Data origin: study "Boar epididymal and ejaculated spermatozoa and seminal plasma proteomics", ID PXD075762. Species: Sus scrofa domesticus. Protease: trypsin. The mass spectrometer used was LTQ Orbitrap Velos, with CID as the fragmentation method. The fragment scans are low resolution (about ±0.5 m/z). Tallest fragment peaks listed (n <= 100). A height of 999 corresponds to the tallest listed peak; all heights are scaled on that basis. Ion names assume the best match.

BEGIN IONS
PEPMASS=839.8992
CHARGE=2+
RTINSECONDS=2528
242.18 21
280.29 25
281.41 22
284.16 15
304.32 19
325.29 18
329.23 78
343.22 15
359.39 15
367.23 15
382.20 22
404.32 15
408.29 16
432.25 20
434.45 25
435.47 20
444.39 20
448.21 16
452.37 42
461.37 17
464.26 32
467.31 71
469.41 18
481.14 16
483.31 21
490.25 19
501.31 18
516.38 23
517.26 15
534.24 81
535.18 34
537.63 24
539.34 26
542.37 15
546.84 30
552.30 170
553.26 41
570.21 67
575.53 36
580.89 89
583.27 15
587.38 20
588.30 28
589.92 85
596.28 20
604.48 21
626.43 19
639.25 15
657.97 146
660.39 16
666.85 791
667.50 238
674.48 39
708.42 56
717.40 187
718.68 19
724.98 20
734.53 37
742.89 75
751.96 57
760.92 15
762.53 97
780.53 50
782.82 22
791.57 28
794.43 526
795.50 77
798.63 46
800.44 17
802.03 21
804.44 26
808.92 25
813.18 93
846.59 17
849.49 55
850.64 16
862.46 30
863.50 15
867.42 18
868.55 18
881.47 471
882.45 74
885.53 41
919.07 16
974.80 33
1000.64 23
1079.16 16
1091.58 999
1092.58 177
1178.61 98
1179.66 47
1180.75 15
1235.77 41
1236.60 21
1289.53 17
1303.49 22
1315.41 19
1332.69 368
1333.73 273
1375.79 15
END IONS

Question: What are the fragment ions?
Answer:
329.23	b4-H2O
467.31	y3
483.31	b6-H2O
570.21	b7-H2O
580.89	y10-H2O++
588.30	b7
589.92	y10++
596.28	y4
657.97	y12-H2O++
666.85	y12++
717.40	y13++
780.53	b9-H2O
794.43	y6
795.50	y6 iso1
881.47	y7
882.45	y7 iso1
885.53	b10
1091.58	y9
1092.58	y9 iso1
1178.61	y10
1179.66	y10 iso1
1235.77	y11
1236.60	y11 iso1
1332.69	y12
1333.73	y12 iso1

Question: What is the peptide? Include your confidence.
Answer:
1) SASTPGSPLSPTEYER (very strong, 99%)

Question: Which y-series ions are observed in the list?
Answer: y3, y4, y6, y7, y9, y10, y11, y12 and y13.

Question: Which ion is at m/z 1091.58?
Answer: The annotation at m/z 1091.58 is y9, which stands for the last 9 residues (PLSPTEYER), charge 1+.